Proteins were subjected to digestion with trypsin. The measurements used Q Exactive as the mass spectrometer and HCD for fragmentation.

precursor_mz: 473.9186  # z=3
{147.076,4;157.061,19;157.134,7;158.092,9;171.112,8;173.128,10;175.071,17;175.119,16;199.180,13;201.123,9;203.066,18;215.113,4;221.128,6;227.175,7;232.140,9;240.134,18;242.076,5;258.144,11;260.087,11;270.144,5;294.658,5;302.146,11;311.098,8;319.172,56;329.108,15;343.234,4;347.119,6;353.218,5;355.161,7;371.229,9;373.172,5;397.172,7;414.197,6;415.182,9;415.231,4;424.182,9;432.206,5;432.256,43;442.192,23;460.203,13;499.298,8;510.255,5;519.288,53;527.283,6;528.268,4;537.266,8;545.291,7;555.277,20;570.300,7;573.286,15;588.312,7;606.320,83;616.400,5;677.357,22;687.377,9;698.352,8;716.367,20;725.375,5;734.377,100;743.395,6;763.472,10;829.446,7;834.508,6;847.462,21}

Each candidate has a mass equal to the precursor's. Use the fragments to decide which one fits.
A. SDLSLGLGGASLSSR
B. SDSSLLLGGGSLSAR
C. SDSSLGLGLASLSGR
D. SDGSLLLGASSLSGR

Answer: D, SDGSLLLGASSLSGR. Number of matched b and y ions: 7 for A, 2 for B, 6 for C and 15 for D.

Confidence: high
Identified fragments: 158.092 (y1-NH3), 171.112 (internal LG), 173.128 (internal SL-CO), 175.071 (a2), 175.119 (y1), 199.180 (internal LL-CO), 201.123 (internal SL), 203.066 (b2), 215.113 (y2-NH3), 227.175 (internal LL), 232.140 (y2), 240.134 (internal GSL-H2O), 242.076 (b3-H2O), 258.144 (internal GSL), 260.087 (b3), 294.658 (y6-H2O++), 302.146 (y3-NH3), 319.172 (y3), 329.108 (b4-H2O), 347.119 (b4), 371.229 (internal GSLL), 373.172 (internal DGSL), 415.231 (y4-NH3), 432.206 (a5), 432.256 (y4), 442.192 (b5-H2O), 460.203 (b5), 519.288 (y5), 545.291 (a6), 555.277 (b6-H2O), 573.286 (b6), 588.312 (y6-H2O), 606.320 (y6), 677.357 (y7), 716.367 (y8-H2O), 725.375 (b8-H2O), 734.377 (y8), 743.395 (b8), 829.446 (y9-H2O), 847.462 (y9)